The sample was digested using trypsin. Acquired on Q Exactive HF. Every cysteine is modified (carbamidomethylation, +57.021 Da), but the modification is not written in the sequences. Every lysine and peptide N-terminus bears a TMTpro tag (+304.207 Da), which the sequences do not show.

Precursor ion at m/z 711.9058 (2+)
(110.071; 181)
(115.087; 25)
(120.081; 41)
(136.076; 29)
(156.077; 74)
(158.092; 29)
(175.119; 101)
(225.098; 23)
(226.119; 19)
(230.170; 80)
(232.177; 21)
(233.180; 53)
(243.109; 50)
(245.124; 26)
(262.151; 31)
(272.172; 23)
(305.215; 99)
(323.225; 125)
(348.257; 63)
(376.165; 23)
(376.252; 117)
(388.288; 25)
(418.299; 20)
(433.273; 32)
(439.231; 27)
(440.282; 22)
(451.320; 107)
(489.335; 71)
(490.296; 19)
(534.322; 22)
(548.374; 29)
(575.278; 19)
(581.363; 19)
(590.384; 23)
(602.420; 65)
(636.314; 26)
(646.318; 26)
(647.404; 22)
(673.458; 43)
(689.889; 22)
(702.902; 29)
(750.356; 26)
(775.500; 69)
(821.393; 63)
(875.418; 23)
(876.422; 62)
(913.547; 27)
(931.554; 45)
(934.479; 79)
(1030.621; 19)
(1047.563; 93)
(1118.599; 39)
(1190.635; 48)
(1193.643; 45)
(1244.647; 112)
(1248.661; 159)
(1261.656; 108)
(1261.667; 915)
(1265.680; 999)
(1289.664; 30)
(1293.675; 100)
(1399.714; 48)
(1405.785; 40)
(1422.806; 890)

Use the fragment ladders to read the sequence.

The uncharged mass of the precursor at m/z 711.9058 (2+) is 1421.797 Da.

y series | from C-terminus | start H2O + H+ (19.018):
y1 175.119: +156.101 = R
y2 262.151: +87.032 = S
y ion 636.314: +374.163 = a stretch that the mass alone does not identify
y ion 750.356: +114.042 = N
y ion 821.393: +71.037 = A
y ion 934.479: +113.086 = L/I
y ion 1047.563: +113.084 = L/I
Last y -> MH+ (whole peptide): 375.24 = A with the terminal +304.21

For the b series, read from the N-terminus and start from a proton (1.007):
b1 376.252: +375.245 = A with the terminal +304.21
b2 489.335: +113.083 = L/I
b3 602.420: +113.085 = L/I
b4 673.458: +71.038 = A
b ion 931.554: +258.096 = a gap consistent with E + E
b ion 1030.621: +99.067 = V
Taking water and the last b ion from MH+ leaves 374.17 = a stretch that the mass alone does not identify

Joining the ladders at b 931.554 and y 636.314: 144.06 = a gap that may be G + S (this step gives no order)
Joining the ladders at b 1030.621 and y 262.151: 131.04 = M

The steps fix ALLAN[gap 144.06]VMSR, where a mass stands for residues that they leave open. L stands for leucine or isoleucine, which have the same mass.

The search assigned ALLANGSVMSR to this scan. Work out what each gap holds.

The gap of 144.06 is GS, calculated 144.053.
Peptide mass: 1421.799 Da (calculated).

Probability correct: 99%
Assigned peaks:
- y1-NH3, 158.092
- y1, 175.119
- y2-NH3, 245.124
- y2, 262.151
- tag ion, 305.215
- a1, 348.257
- y3-NH3, 376.165
- b1, 376.252
- b2, 489.335
- b3, 602.420
- y6, 636.314
- b4, 673.458
- p-H2O++, 702.902
- y7, 750.356
- y8, 821.393
- b7-H2O, 913.547
- b7, 931.554
- y9, 934.479
- b8, 1030.621
- y10, 1047.563
- p, 1422.806